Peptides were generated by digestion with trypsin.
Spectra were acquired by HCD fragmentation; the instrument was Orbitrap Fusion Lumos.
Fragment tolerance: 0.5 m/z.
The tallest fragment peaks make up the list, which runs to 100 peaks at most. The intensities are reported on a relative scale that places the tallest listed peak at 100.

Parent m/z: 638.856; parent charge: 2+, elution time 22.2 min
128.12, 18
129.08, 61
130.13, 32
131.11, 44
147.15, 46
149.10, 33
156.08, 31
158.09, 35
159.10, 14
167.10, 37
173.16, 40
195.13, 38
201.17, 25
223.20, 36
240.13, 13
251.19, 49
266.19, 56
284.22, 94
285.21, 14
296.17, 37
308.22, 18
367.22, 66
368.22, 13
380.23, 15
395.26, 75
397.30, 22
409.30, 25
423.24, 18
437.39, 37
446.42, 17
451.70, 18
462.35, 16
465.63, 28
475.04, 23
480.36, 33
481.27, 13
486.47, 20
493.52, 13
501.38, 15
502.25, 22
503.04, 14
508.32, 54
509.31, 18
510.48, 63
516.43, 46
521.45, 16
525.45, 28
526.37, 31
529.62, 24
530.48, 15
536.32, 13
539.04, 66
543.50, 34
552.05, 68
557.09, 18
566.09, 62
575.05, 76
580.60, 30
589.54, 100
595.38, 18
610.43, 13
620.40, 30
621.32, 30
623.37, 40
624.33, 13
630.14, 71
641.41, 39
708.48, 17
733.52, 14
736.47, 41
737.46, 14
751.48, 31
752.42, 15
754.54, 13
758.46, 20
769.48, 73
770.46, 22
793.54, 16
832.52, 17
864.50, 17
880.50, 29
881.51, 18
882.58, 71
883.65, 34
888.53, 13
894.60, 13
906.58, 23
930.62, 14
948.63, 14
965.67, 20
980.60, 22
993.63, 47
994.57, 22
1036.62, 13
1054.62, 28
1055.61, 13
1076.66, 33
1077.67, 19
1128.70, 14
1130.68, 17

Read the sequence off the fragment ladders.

A neutral mass of 1275.697 Da follows from the precursor at m/z 638.856 with charge 2+.

The y-ion series, read from the C-terminus, with a start of 19.018 (water plus a proton):
y1 147.15: +128.13 = K/Q
y2 284.22: +137.07 = H
y3 397.30: +113.08 = L/I
y4 526.37: +129.07 = E
y5 641.41: +115.04 = D
y6 769.48: +128.07 = K/Q
y7 882.58: +113.10 = L/I
y9 1076.66: +194.08 = a gap that fits G + H, or P + P (order open)
Whole peptide (MH+) minus the last y ion: 200.04 = a gap that fits A + E, or L/I + S, or T + V (order open)

b ions: N-terminus first, starting mass one proton (1.007):
b2 201.17: +200.16 = a gap that fits A + E, or L/I + S, or T + V (order open)
b4 395.26: +194.09 = a gap that fits G + H, or P + P (order open)
b5 508.32: +113.06 = L/I
b7 751.48: +243.16 = a gap that fits D + K/Q, or E + N, or G + W, or R + S (order open)
b8 880.50: +129.02 = E
b9 993.63: +113.13 = L/I
b10 1130.68: +137.05 = H
Remaining mass between the last b ion and MH+ - H2O: 128.01 = K/Q

Result: [gap 200.16][gap 194.09]L(K/Q)DELH(K/Q), incomplete where a mass is shown. Mass does not tell L from I, so L stands for either.

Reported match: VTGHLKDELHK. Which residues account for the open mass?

VT accounts for the 200.16 gap (calc. 200.116).
GH accounts for the 194.09 gap (calc. 194.080).
Peptide mass: 1275.694 Da (calculated).

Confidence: 99%
Fragment ions:
y1 147.15
y2 284.22
y3 397.30
y4 526.37
y5 641.41
y6 769.48
y7 882.58
y8 2+ 510.48
y9 1076.66
y9 2+ 539.04
y10 2+ 589.54
b2 201.17
b4 395.26
b5 508.32
b7 751.48
b8 880.50
b9 993.63
b10 1130.68
y2-H2O 266.19
y7-H2O 864.50
b3-H2O 240.13
b7-H2O 733.52
a2 173.16
p-H2O 2+ 630.14
y6 isotope 770.46
b8 isotope 881.51
y7 isotope 883.65
b9 isotope 994.57
y9 isotope 1077.67